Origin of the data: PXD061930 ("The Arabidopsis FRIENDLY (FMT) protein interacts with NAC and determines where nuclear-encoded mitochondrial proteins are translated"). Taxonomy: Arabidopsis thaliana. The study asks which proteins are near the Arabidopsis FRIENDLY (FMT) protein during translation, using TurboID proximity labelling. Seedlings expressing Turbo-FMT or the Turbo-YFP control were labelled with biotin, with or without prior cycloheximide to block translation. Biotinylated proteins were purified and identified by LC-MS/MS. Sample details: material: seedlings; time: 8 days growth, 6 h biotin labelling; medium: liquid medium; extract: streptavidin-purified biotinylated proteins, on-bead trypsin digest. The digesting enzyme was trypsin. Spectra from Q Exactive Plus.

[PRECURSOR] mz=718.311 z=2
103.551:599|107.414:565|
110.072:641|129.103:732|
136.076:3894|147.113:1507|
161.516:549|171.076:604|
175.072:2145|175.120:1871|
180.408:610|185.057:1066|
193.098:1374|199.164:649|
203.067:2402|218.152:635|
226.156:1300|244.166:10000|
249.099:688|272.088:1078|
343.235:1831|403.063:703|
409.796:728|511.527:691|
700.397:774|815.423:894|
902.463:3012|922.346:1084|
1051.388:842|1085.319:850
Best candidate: DSSDESDGNSVVPK [99%]
Calculated monoisotopic mass: 1434.6110 Da
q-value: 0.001
Observed mass: 1434.607 Da
Fragment ions: 129.103 [y1-H2O], 147.113 [y1], 175.072 [a2], 185.057 [b2-H2O], 203.067 [b2], 226.156 [y2-H2O], 244.166 [y2], 272.088 [b3-H2O], 343.235 [y3], 700.397 [y7], 815.423 [y8], 902.463 [y9]